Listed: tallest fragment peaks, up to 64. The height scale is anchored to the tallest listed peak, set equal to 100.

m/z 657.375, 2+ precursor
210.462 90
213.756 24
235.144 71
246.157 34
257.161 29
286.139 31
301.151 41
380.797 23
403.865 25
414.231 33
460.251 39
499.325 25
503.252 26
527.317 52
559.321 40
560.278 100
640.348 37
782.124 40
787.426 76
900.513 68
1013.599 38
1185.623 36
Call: KGDLLVEVGAGQK, probability 90%
Modifications: none; Elemental formula: C57H100N16O19; Calculated mass: 1312.7351 Da; Intensity explained: 48%; Bonds covered: 5 of 12; Source protein: DNA-directed RNA polymerase subunit beta' (rpoC2, B1XHW1); Protein positions: 421-433; Measured neutral mass: 1312.735 Da; Residues the ladder does not order: K1-D3, V6-E7, G9-K13
Annotated peaks: 257.16 y2-H2O, 286.14 int(GDL), 301.15 b3, 414.23 b4, 460.25 y5, 499.33 a5, 527.32 b5, 559.32 y6, 787.43 y8, 900.51 y9, 1013.60 y10

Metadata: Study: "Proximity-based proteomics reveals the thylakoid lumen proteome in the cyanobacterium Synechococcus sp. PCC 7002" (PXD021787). Species listed for the study: Synechococcus sp. and Picosynechococcus sp. PCC 7002. The sample: strain: PCC 7002; material: cells; medium: A+ medium, 37 °C, continuous light; treatment: biotin-phenol 2.5 mM 30 min then H2O2 10 mM 1 min (APEX2 labelling); extract: streptavidin enrichment of biotinylated proteins, on-bead trypsin digest. Protease used: trypsin. Measured on Q Exactive HF-X. Multiply charged fragments may be listed at their singly charged m/z, since the data were charge-deconvoluted.